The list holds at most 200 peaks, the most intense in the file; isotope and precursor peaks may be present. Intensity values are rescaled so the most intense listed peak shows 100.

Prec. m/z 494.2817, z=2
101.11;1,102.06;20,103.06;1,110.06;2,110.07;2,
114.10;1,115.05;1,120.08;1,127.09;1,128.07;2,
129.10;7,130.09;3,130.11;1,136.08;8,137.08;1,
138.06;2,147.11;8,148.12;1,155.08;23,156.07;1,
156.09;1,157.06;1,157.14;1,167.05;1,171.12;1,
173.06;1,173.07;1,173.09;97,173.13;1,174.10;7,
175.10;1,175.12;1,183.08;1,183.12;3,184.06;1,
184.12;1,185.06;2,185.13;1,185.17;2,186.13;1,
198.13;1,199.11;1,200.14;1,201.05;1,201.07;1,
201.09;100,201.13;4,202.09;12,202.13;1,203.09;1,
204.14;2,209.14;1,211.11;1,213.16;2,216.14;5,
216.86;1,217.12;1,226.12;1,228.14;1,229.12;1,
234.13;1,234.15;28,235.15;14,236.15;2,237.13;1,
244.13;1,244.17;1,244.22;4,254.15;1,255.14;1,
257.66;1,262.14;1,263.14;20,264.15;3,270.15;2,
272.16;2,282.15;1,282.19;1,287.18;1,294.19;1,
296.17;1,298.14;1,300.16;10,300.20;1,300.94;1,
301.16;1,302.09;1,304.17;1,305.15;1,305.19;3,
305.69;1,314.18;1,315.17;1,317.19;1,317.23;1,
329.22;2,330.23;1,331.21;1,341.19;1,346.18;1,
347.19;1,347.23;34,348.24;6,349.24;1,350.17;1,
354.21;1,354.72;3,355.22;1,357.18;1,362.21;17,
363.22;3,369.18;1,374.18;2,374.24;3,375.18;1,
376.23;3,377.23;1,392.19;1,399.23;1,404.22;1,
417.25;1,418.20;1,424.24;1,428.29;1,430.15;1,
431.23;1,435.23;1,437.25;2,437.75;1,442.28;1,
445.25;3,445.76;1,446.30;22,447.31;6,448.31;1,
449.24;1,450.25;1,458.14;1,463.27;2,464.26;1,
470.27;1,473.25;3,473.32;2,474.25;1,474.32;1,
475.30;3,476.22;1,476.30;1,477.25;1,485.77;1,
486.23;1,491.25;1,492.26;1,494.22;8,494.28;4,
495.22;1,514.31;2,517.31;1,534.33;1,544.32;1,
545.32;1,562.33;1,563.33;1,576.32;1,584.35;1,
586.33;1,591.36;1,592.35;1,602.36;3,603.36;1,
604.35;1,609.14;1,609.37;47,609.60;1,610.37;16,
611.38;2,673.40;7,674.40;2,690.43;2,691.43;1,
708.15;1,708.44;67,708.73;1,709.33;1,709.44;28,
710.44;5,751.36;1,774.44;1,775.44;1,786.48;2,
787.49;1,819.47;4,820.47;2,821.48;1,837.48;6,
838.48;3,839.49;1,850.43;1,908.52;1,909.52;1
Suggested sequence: SNIAEVGLGK
Confidence in the match: fairly confident, 90%
Formula: C42H74N12O15; Calculated mass: 986.5397 Da; Share of listed intensity explained: 11%; Bond coverage: 8 of 9; Residues whose order the peaks leave open: S1-N2
Fragment assignments: imm E at 102.06 | b2 at 202.09 | y1 at 147.11 | y7 at 673.40 | y1-H2O at 129.10 | precursor++ at 494.28 | y6 at 602.36 | y1-NH3 at 130.09 | y4 at 374.24 | y2 at 204.14 | y5 at 473.32 | y8 at 786.48 | b2-NH3 at 185.06 | y7 M+1 at 674.40 | y3-NH3 at 300.20 | b3 at 315.17 | b2 M+1 at 203.09 | imm E M+1 at 103.06 | y8 M+1 at 787.49 | b3-NH3 at 298.14 | y6-H2O at 584.35 | y6 M+1 at 603.36 | y3 at 317.23 | y2-H2O at 186.13 | b4-NH3 at 369.18 | y1 M+1 at 148.12 | a3 at 287.18 | imm K at 101.11 | y1-H2O M+1 at 130.11 | y5 M+1 at 474.32 | precursor-NH3++ at 485.77

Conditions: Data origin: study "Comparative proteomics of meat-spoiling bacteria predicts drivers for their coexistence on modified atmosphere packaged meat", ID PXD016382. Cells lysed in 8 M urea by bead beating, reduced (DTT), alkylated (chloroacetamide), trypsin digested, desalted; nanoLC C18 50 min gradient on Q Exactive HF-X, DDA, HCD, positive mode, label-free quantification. Sample details: material: bacterial cells; medium: meat simulation medium; time: exponential growth phase. Digestion was done with trypsin. Note that the data were acquired on Q Exactive HF-X with HCD fragmentation.